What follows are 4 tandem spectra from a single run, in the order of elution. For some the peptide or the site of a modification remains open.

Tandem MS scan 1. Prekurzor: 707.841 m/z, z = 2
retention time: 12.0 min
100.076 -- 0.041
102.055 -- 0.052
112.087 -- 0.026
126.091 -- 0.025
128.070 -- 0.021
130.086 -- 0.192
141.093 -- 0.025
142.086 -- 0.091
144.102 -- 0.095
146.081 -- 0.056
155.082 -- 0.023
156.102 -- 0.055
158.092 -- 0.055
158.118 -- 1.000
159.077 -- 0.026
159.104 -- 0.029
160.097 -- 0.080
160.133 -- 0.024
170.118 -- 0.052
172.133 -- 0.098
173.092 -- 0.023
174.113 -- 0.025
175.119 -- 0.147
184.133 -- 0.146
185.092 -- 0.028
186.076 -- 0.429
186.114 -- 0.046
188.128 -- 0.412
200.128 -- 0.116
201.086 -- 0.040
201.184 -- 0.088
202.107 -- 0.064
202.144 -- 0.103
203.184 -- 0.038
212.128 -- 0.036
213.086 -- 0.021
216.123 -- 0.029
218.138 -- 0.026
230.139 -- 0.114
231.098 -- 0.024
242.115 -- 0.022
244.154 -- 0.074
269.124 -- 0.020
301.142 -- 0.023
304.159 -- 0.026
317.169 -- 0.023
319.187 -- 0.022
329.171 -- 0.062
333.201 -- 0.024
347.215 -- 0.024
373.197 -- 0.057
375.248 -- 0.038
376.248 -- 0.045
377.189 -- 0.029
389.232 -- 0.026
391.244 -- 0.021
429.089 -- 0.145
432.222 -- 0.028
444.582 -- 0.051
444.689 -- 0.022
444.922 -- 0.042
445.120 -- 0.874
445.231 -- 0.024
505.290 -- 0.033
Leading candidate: unknown

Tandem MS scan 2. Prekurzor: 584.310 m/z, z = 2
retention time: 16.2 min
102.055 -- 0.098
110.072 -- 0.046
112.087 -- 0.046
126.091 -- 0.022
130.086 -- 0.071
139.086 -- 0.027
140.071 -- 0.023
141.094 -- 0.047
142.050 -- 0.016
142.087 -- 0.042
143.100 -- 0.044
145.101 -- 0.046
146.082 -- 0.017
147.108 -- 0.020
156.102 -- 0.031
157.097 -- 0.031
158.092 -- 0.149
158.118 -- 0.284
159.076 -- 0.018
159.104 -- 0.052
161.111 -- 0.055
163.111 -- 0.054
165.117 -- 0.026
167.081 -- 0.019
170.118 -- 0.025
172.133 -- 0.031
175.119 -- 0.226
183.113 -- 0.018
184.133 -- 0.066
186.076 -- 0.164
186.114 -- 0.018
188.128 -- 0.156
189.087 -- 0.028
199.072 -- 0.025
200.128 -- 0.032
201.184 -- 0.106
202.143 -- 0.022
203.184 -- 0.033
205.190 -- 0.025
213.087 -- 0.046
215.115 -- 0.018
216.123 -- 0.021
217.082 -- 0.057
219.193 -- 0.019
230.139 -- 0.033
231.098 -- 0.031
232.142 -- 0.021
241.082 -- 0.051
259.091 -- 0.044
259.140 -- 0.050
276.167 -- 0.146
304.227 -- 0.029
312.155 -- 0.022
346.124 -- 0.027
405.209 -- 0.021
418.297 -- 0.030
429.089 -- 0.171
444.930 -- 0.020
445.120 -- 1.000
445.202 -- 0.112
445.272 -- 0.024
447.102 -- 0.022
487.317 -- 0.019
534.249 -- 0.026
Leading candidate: (itraq8)-LSEEETR
Match confidence: low
Other contenders: (itraq8)-ISEEETR [low]
These differ only by I and L, which have the same mass.
Ion assignments (best match):
102.055 -- 0.098 (imm(E))
110.072 -- 0.046 (n/a)
112.087 -- 0.046 (imm(R-NH3))
126.091 -- 0.022 (n/a)
130.086 -- 0.071 (n/a)
139.086 -- 0.027 (n/a)
140.071 -- 0.023 (n/a)
141.094 -- 0.047 (n/a)
142.050 -- 0.016 (n/a)
142.087 -- 0.042 (n/a)
143.100 -- 0.044 (n/a)
145.101 -- 0.046 (n/a)
146.082 -- 0.017 (n/a)
147.108 -- 0.020 (n/a)
156.102 -- 0.031 (n/a)
157.097 -- 0.031 (n/a)
158.092 -- 0.149 (y1-NH3)
158.118 -- 0.284 (n/a)
159.076 -- 0.018 (n/a)
159.104 -- 0.052 (n/a)
161.111 -- 0.055 (n/a)
163.111 -- 0.054 (n/a)
165.117 -- 0.026 (n/a)
167.081 -- 0.019 (n/a)
170.118 -- 0.025 (n/a)
172.133 -- 0.031 (n/a)
175.119 -- 0.226 (y1)
183.113 -- 0.018 (n/a)
184.133 -- 0.066 (n/a)
186.076 -- 0.164 (n/a)
186.114 -- 0.018 (n/a)
188.128 -- 0.156 (n/a)
189.087 -- 0.028 (n/a)
199.072 -- 0.025 (n/a)
200.128 -- 0.032 (n/a)
201.184 -- 0.106 (n/a)
202.143 -- 0.022 (n/a)
203.184 -- 0.033 (n/a)
205.190 -- 0.025 (n/a)
213.087 -- 0.046 (n/a)
215.115 -- 0.018 (n/a)
216.123 -- 0.021 (n/a)
217.082 -- 0.057 (n/a)
219.193 -- 0.019 (n/a)
230.139 -- 0.033 (n/a)
231.098 -- 0.031 (n/a)
232.142 -- 0.021 (n/a)
241.082 -- 0.051 (n/a)
259.091 -- 0.044 (n/a)
259.140 -- 0.050 (y2-NH3)
276.167 -- 0.146 (y2)
304.227 -- 0.029 (n/a)
312.155 -- 0.022 (n/a)
346.124 -- 0.027 (n/a)
405.209 -- 0.021 (y3)
418.297 -- 0.030 (b1)
429.089 -- 0.171 (n/a)
444.930 -- 0.020 (n/a)
445.120 -- 1.000 (n/a)
445.202 -- 0.112 (n/a)
445.272 -- 0.024 (n/a)
447.102 -- 0.022 (n/a)
487.317 -- 0.019 (b2-H2O)
534.249 -- 0.026 (y4)

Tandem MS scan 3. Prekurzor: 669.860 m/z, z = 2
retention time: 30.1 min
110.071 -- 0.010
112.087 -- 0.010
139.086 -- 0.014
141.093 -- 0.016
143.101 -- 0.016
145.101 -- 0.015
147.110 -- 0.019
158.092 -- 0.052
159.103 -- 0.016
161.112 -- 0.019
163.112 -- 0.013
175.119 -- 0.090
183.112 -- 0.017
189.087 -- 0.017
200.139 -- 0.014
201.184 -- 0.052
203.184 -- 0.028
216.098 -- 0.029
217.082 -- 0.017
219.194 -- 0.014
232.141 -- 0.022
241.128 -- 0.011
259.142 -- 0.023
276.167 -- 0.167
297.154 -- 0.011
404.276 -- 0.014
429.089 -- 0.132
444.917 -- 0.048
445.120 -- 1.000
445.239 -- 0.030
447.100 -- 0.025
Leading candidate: no reliable match

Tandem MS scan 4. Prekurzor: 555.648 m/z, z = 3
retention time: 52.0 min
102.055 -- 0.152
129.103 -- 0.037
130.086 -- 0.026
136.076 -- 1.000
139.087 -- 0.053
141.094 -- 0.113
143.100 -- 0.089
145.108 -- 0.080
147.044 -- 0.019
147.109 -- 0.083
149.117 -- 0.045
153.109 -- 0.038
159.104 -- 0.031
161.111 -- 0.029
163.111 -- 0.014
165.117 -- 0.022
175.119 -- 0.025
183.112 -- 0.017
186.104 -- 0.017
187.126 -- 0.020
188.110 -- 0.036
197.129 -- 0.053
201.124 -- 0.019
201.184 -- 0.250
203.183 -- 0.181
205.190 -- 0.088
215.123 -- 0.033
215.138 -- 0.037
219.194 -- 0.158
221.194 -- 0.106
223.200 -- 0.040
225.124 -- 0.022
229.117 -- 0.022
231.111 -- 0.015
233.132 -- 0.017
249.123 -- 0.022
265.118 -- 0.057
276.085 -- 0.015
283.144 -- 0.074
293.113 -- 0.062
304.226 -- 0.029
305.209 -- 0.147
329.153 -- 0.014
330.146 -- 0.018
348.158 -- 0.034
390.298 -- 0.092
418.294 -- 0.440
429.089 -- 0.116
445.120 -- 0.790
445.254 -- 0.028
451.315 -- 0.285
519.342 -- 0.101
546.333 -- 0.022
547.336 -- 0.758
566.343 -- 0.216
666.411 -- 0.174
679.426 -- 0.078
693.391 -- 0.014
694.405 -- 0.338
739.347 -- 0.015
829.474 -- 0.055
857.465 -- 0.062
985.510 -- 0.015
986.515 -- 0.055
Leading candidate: (itraq8)-IEFYELDK(itraq8)
Match confidence: high
Other contenders: nothing close
PTMs: an iTRAQ 8-plex tag on the N-terminus and an iTRAQ 8-plex tag on K8
Ion assignments:
102.055 -- 0.152 (imm(E))
129.103 -- 0.037 (n/a)
130.086 -- 0.026 (n/a)
136.076 -- 1.000 (imm(Y))
139.087 -- 0.053 (n/a)
141.094 -- 0.113 (n/a)
143.100 -- 0.089 (n/a)
145.108 -- 0.080 (n/a)
147.044 -- 0.019 (n/a)
147.109 -- 0.083 (n/a)
149.117 -- 0.045 (n/a)
153.109 -- 0.038 (n/a)
159.104 -- 0.031 (n/a)
161.111 -- 0.029 (n/a)
163.111 -- 0.014 (n/a)
165.117 -- 0.022 (n/a)
175.119 -- 0.025 (n/a)
183.112 -- 0.017 (n/a)
186.104 -- 0.017 (n/a)
187.126 -- 0.020 (n/a)
188.110 -- 0.036 (n/a)
197.129 -- 0.053 (n/a)
201.124 -- 0.019 (int LD-CO)
201.184 -- 0.250 (n/a)
203.183 -- 0.181 (n/a)
205.190 -- 0.088 (n/a)
215.123 -- 0.033 (n/a)
215.138 -- 0.037 (n/a)
219.194 -- 0.158 (n/a)
221.194 -- 0.106 (n/a)
223.200 -- 0.040 (n/a)
225.124 -- 0.022 (n/a)
229.117 -- 0.022 (int LD)
231.111 -- 0.015 (n/a)
233.132 -- 0.017 (n/a)
249.123 -- 0.022 (n/a)
265.118 -- 0.057 (int YE-CO)
276.085 -- 0.015 (n/a)
283.144 -- 0.074 (n/a)
293.113 -- 0.062 (int YE)
304.226 -- 0.029 (n/a)
305.209 -- 0.147 (tag ion)
329.153 -- 0.014 (n/a)
330.146 -- 0.018 (n/a)
348.158 -- 0.034 (n/a)
390.298 -- 0.092 (a1)
418.294 -- 0.440 (b1)
429.089 -- 0.116 (n/a)
445.120 -- 0.790 (n/a)
445.254 -- 0.028 (n/a)
451.315 -- 0.285 (y1)
519.342 -- 0.101 (a2)
546.333 -- 0.022 (n/a)
547.336 -- 0.758 (b2)
566.343 -- 0.216 (y2)
666.411 -- 0.174 (a3)
679.426 -- 0.078 (y3)
693.391 -- 0.014 (n/a)
694.405 -- 0.338 (b3)
739.347 -- 0.015 (n/a)
829.474 -- 0.055 (a4)
857.465 -- 0.062 (b4)
985.510 -- 0.015 (n/a)
986.515 -- 0.055 (b5)

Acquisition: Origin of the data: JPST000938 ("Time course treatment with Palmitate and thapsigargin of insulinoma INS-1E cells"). Sample origin: Rattus rattus. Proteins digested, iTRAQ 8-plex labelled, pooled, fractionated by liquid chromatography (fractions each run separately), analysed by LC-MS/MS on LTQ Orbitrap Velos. Experimental condition: material: INS-1E insulinoma cells; strain: INS-1E. Digestion of the proteins employed trypsin. Setup: LTQ Orbitrap Velos, HCD.